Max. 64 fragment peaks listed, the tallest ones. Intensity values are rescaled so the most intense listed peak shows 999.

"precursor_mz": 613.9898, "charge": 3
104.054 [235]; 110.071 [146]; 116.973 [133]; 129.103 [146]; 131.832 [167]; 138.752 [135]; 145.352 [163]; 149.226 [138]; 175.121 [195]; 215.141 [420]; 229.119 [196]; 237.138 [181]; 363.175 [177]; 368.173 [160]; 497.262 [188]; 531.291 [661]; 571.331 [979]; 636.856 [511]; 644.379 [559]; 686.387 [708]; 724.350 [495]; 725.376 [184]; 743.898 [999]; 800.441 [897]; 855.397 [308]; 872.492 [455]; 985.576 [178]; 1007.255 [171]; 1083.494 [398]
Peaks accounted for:
104.054	Imm-M
110.071	Imm-H
175.121	y1
237.138	b2
368.173	b3
531.291	y4
644.379	y5
724.350	b6
855.397	b7
872.492	y7
985.576	y8
1083.494	b9
Interpretation: VHMQLDMLDLLENLR, probability 99%
Chemical formula: C79H134N22O24S2 | Monoisotopic mass: 1838.9383 Da | Cleavages seen: 9 of 14

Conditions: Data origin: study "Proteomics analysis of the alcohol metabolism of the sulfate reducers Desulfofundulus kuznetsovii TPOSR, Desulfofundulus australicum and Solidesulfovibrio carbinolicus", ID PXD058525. Protease used: trypsin. Instrument: Orbitrap Exploris 480 (fragmentation by HCD).